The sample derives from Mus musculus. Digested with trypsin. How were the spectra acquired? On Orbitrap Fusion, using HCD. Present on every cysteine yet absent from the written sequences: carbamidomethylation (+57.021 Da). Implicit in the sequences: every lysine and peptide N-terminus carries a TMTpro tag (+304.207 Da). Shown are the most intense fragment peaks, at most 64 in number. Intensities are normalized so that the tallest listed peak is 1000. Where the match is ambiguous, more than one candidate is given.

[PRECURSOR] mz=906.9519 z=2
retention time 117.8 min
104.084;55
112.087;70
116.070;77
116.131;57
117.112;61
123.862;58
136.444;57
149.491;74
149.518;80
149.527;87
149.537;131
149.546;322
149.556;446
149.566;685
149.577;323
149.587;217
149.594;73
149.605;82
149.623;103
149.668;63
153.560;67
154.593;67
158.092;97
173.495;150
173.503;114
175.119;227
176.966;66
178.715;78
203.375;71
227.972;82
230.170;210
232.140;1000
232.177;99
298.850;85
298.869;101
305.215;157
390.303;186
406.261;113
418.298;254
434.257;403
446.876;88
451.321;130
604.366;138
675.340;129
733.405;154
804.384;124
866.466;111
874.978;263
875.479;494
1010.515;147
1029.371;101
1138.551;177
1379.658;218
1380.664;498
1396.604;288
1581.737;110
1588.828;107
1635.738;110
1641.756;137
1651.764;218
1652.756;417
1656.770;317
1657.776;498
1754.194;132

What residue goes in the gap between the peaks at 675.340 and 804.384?
The gap equals 129.044 and corresponds to glutamate (E), which has a residue mass of 129.043.

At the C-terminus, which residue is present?
R (arginine).

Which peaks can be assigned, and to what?
y1+ +R (175.119) | y2+ +G (232.140) | y6+ (675.340) | y7+ +E (804.384) | b1+ +I (418.298) | b3+ +GE (604.366) | b4+ +E (733.405) | b7+ +FEE (1138.551) | y1-NH3+ (158.092) | a1+ (390.303) | imm. R-NH3 (112.087) | cleaved tag (305.215)

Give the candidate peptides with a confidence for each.
IGEEFEEQTVDGR [0.99]

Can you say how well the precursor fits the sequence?
m/z (calc) = 906.9504; error = +1.7 ppm.